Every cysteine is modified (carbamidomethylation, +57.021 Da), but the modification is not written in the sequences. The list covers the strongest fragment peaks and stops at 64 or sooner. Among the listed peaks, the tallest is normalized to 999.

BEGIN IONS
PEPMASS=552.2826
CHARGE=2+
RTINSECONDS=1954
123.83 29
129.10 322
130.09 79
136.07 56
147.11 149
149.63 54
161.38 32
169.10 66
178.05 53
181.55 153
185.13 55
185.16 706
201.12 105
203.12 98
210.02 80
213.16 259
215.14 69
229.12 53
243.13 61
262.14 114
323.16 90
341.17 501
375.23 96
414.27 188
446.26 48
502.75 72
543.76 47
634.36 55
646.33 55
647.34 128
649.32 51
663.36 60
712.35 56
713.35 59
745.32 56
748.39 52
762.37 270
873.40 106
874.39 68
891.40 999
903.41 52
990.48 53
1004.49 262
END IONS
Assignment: VLEDNSALDK
Posterior probability: 0.99
Formula: C46H78N12O19; Precursor mass error: +0.0 ppm; Matched intensity: 66%; Bond coverage: 8 of 9; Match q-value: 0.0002; Source protein: Dipeptidyl peptidase 4 (DPP4, P27487); Location: 493-502; Protein's organism: Homo sapiens; Neutral mass: 1102.551 Da
Identified fragments:
- 129.10: y1-H2O
- 130.09: y1-NH3
- 147.11: y1
- 185.13: AL internal
- 185.16: a2
- 201.12: LD-CO internal
- 213.16: b2
- 229.12: LD internal
- 262.14: y2
- 375.23: y3
- 446.26: y4
- 502.75: y9^2+
- 647.34: y6
- 745.32: y7-NH3
- 762.37: y7
- 873.40: y8-H2O
- 874.39: y8-NH3
- 891.40: y8
- 1004.49: y9

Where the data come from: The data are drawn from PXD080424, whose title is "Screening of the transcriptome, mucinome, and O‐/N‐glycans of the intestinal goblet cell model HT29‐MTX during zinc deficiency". Sampled organism(s): Homo sapiens. Proteolysis was carried out with trypsin. The peptide ions were fragmented by HCD; the mass spectrometer was Orbitrap Eclipse.